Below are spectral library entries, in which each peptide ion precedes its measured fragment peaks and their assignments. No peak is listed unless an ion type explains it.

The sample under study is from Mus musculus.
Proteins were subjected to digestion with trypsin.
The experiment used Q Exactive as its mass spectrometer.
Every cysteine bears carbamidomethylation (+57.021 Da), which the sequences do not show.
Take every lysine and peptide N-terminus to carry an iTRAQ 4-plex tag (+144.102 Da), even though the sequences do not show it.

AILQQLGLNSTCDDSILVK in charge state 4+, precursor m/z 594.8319
101.071 10 immonium Q
133.043 9 immonium C(cam)
143.118 8 int(LG-CO)
145.109 8 whole tag
171.113 5 int(LG)
202.082 6 int(NS)
216.146 8 b1+
276.065 7 int(CD)
291.215 100 y1+
329.230 30 b2+
390.283 89 y2+
391.091 10 int(CDD)
414.320 7 a3+
442.314 45 b3+
478.123 5 int(CDDS)
503.368 77 y3+
542.378 5 a4+
570.374 45 b4+
616.452 10 y4+
670.436 6 a5+
698.432 60 b5+
703.484 9 y5+
811.516 18 b6+
868.537 29 b7+
933.542 5 y7+
981.622 8 b8+
1093.567 7 y8+
P(correct): 0.99

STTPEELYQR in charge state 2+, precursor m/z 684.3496
136.076 30 immonium Y
145.108 46 whole tag
158.092 11 y1-NH3+
175.119 63 y1+
204.145 16 a1+
227.102 12 int(PE)
232.141 27 b1+
286.151 13 y2-NH3+
292.129 9 int(YQ)
303.177 7 y2+
315.179 7 b2-H2O+
333.189 15 b2+
356.145 30 int(PEE)
406.245 9 a3+
416.226 19 b3-H2O+
434.236 14 b3+
449.214 11 y3-NH3+
466.240 9 y3+
469.229 18 int(PEEL)
579.325 30 y4+
708.367 28 y5+
789.374 20 b6+
837.409 11 y6+
917.441 9 y7-NH3+
934.463 100 y7+
1035.512 16 y8+
1136.557 29 y9+
P(correct): 0.99

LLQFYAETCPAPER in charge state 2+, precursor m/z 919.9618
120.081 11 immonium F
136.076 31 immonium Y
145.108 100 whole tag
158.092 10 y1-NH3+
169.097 12 int(PA)
175.119 68 y1+
227.102 20 int(PE)
230.198 34 a1+
242.150 11 int(LQ)
258.193 77 b1+
262.085 10 int(TC)
287.134 10 y2-NH3+
329.128 14 int(CPA)
371.277 36 b2+
384.187 72 y3-NH3+
401.214 23 y3+
471.341 21 a3+
499.336 77 b3+
552.279 28 y5-NH3+
569.305 31 y5+
618.410 17 a4+
646.403 26 b4+
729.335 19 y6+
809.469 11 b5+
830.377 42 y7+
959.427 15 y8+
1030.462 44 y9+
1193.524 47 y10+
1340.591 47 y11+
1451.620 15 y12-NH3+
1468.652 19 y12+
1581.736 21 y13+
P(correct): 0.99